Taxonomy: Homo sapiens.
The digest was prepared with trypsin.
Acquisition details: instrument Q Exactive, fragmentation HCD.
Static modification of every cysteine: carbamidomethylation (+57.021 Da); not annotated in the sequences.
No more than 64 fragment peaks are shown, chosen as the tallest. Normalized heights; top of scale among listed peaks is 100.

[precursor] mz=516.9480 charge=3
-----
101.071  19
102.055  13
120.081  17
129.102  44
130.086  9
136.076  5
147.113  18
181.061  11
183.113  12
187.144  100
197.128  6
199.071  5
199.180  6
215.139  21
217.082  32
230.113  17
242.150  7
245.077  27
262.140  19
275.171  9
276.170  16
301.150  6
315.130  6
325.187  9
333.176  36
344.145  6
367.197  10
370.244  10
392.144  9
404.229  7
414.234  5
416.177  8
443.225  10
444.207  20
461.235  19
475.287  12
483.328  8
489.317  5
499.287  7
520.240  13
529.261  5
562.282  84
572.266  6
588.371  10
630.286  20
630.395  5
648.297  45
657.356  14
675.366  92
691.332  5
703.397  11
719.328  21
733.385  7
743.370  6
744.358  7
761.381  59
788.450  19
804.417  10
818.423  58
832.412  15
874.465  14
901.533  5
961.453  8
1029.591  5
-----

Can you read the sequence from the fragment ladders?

For precursor m/z 516.9480 and charge 3+: neutral mass 1547.822 Da.

With water plus a proton (19.018) as the starting point, the y ladder from the C-terminus reads:
y1 147.113: +128.095 = K
y2 262.140: +115.027 = D
y3 333.176: +71.036 = A
y4 461.235: +128.059 = Q
y5 562.282: +101.047 = T
y6 675.366: +113.084 = L/I
y7 788.450: +113.084 = L/I
y8 901.533: +113.083 = L/I
y9 1029.591: +128.058 = Q
Delta mass, final y ion to intact peptide (MH+): 519.24 = an unassigned stretch

b series read N-terminus first; origin at a proton (1.007):
b2 245.077: +244.070 = tentatively D + E, or M(+15.99) + P, order unknown
b3 392.144: +147.067 = F
b4 520.240: +128.096 = K
b5 648.297: +128.057 = Q
b6 761.381: +113.084 = L/I
b7 874.465: +113.084 = L/I

Sequence with mass gaps: <244.070>FKQLLLTQADK. Mass does not tell L from I, so L stands for either.

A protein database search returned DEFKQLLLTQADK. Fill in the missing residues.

- DE: calculated 244.070, observed 244.070
Peptide mass: 1547.820 Da (calculated).

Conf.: 0.99
Fragment matches:
y1 147.113
y2 262.140
y3 333.176
y4 461.235
y5 562.282
y6 675.366
y7 788.450
y8 901.533
y9 1029.591
b2 245.077
b3 392.144
b4 520.240
b5 648.297
b6 761.381
b7 874.465
y1-H2O 129.102
y1-NH3 130.086
y4-H2O 443.225
y4-NH3 444.207
y6-H2O 657.356
b5-H2O 630.286
b6-H2O 743.370
b6-NH3 744.358
a2 217.082
a6 733.385
internal LT-CO 187.144
internal LT-H2O 197.128
internal LT 215.139
internal TQ 230.113
internal QL 242.150
internal FK 276.170
internal TQA 301.150
internal QAD 315.130
internal KQL 370.244
internal FKQ 404.229
internal LTQA 414.234
internal TQAD 416.177
internal KQLL 483.328
immonium Q 101.071
immonium E 102.055
immonium F 120.081